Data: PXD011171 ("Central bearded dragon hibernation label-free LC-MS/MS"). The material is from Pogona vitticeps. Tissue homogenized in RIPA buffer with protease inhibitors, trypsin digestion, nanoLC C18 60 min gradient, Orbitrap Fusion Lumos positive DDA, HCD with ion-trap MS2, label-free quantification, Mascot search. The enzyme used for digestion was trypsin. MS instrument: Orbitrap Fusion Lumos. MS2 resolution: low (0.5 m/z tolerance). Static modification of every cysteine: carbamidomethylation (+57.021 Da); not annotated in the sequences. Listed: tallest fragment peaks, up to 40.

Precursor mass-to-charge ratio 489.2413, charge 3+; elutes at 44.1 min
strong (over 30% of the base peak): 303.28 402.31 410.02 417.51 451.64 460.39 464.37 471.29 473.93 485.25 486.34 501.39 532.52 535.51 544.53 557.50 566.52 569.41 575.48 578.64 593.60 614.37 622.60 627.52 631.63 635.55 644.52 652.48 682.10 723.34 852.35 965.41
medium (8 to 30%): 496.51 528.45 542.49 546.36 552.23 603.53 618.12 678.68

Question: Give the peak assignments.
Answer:
* 303.28 = y3+
* 402.31 = y4+
* 501.39 = y5+
* 614.37 = y6+
* 723.34 = b6+
* 852.35 = b7+
* 965.41 = b8+
* 618.12 = b11++

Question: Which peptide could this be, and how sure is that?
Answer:
#1 HYYDGSEIVVAGR (99%)

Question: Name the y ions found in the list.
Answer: y3, y4, y5 and y6.

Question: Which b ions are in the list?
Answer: b6, b7, b8 and b11.